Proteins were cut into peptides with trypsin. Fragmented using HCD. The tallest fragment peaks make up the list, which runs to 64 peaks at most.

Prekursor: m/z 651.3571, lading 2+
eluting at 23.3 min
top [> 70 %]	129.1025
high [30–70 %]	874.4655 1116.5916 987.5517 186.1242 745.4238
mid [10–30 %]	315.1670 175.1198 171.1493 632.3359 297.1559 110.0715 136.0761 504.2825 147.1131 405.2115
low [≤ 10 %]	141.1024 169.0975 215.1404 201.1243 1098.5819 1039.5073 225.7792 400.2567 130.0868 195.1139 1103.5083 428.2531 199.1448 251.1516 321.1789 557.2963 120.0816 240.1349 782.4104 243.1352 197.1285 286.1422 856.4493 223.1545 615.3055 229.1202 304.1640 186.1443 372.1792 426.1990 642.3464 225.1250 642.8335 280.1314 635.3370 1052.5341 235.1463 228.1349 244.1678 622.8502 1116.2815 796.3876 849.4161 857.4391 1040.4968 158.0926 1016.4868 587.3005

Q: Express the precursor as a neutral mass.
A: 1300.700 Da, from (m/z − 1.00728) × 2.

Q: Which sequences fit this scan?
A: GKEIELQVTER (99%)

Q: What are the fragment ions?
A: 158.0926 (y1-NH3), 169.0975 (b2-NH3), 175.1198 (y1), 186.1242 (b2), 201.1243 (VT internal), 215.1404 (EI-CO internal), 225.1250 (EI-H2O internal), 228.1349 (QV internal), 243.1352 (EI internal), 297.1559 (b3-H2O), 304.1640 (y2), 315.1670 (b3), 372.1792 (EIE internal), 400.2567 (a4), 405.2115 (y3), 428.2531 (b4), 504.2825 (y4), 557.2963 (b5), 615.3055 (y5-NH3), 622.8502 (y10(2+)), 632.3359 (y5), 642.3464 (prec-H2O(2+)), 745.4238 (y6), 856.4493 (y7-H2O), 857.4391 (y7-NH3), 874.4655 (y7), 987.5517 (y8), 1098.5819 (y9-H2O), 1116.5916 (y9)

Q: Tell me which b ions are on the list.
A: b2, b3, b4 and b5.

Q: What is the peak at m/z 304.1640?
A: The ion y2 accounts for m/z 304.1640: the last 2 residues (ER), charge 1+.